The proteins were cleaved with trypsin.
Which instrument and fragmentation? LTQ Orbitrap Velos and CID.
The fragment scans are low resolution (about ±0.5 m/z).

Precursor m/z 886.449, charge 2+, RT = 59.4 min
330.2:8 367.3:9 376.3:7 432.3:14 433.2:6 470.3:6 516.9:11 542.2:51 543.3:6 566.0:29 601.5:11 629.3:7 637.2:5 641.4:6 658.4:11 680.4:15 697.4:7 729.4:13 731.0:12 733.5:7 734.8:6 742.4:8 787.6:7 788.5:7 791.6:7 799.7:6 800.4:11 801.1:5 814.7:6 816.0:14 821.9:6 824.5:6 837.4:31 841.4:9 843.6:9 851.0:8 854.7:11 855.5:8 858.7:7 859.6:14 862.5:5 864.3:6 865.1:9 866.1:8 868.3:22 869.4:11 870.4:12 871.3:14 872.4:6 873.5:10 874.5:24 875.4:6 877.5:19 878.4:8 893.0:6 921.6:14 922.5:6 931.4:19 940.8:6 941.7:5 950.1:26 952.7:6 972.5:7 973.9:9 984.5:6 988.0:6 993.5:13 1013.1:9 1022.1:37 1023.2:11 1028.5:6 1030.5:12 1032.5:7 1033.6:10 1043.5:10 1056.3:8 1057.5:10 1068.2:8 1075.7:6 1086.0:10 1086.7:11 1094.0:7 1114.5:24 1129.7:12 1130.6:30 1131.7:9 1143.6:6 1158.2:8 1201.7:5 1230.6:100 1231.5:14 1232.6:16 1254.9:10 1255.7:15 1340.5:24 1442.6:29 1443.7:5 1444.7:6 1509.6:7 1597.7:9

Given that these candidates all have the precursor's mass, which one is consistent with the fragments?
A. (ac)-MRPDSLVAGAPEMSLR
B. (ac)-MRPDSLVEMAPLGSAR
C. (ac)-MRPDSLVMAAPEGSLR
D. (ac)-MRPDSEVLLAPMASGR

C.

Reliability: very strong
Matched peaks: 432.3 y_4, 658.4 y_6, 729.4 y_7, 800.4 y_8, 931.4 y_9, 1030.5 y_10, 1143.6 y_11, 1230.6 y_12, 1442.6 y_14, 330.2 b_2, 542.2 b_4, 629.3 b_5, 742.4 b_6, 841.4 b_7, 972.5 b_8, 1043.5 b_9, 1114.5 b_10, 1340.5 b_12, 1597.7 b_15, 641.4 y_6-NH3, 824.5 b_7-NH3, 877.5 parent-H2O^2+, 1231.5 y_12 isotope, 1443.7 y_14 isotope